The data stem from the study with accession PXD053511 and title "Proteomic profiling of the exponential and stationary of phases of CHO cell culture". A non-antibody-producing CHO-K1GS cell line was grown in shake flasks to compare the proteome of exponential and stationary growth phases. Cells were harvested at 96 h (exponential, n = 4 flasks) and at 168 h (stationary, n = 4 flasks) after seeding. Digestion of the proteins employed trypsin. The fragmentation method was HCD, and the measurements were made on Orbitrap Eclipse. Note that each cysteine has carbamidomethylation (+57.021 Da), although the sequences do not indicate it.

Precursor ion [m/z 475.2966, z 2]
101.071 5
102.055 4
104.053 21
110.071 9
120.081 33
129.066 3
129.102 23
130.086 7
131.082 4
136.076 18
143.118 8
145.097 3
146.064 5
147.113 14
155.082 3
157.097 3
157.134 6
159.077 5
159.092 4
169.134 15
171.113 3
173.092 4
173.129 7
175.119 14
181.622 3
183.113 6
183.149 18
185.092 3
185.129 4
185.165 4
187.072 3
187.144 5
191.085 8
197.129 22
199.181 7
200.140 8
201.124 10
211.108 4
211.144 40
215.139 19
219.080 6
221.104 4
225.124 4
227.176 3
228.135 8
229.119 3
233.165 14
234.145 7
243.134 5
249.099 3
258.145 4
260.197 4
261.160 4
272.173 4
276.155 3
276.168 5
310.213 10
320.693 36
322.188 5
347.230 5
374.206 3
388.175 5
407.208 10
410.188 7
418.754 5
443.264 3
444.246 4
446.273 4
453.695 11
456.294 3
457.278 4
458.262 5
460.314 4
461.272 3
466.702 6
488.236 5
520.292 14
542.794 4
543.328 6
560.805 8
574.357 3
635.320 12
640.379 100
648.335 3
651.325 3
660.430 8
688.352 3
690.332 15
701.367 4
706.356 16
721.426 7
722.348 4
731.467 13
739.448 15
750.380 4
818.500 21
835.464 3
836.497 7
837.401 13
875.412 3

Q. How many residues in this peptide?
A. Number of residues: 9.

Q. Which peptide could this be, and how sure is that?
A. LPVPSAIPR [90%]

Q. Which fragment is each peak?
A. 175.119 y1, 183.149 a2, 211.144 b2, 272.173 y2, 310.213 b3, 320.693 y6(2+), 418.754 y8(2+), 456.294 y4, 543.328 y5, 640.379 y6, 739.448 y7, 836.497 y8

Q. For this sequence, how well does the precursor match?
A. Calc. m/z 475.2951, error +3.2 ppm.

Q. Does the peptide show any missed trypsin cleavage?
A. Missed sites: 0.